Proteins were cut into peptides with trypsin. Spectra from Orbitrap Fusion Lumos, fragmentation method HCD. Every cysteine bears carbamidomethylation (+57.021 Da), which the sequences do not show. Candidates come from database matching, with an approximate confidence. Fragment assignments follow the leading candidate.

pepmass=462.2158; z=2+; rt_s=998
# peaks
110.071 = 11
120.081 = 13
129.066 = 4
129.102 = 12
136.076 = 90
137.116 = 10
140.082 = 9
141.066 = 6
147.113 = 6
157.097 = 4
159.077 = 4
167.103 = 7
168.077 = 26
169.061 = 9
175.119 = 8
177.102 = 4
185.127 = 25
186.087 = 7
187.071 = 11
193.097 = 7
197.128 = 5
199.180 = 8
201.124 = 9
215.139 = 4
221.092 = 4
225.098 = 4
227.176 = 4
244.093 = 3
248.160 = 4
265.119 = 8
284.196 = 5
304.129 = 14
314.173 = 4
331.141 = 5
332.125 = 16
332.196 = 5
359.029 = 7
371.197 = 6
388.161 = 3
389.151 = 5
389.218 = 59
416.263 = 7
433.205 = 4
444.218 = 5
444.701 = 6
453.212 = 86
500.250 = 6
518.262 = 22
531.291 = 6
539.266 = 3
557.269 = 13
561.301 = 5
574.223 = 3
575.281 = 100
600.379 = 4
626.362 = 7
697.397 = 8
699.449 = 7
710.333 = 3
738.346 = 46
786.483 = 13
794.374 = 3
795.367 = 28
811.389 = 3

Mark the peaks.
{"y1": 185.127, "y2": 332.196, "y3": 389.218, "y4": 518.262, "y5": 575.281, "y6": 738.346, "y7": 795.367, "b2": 186.087, "y4-H2O": 500.250, "y5-H2O": 557.269, "b2-H2O": 168.077, "b2-NH3": 169.061, "b3-H2O": 331.141, "b3-NH3": 332.125, "b4-H2O": 388.161, "b6-H2O": 574.223, "parent-H2O++": 453.212, "internal GE-CO": 159.077, "internal GE": 187.071, "internal GY-CO": 193.097, "internal GY": 221.092, "internal GEG": 244.093, "imm(F)": 120.081, "imm(Y)": 136.076}

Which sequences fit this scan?
- QGYGEGFR[Label:13C(6)15N(4)] | 0.99

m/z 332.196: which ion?
The signal at m/z 332.196 corresponds to y2, namely the last 2 residues (FR), charge 1+.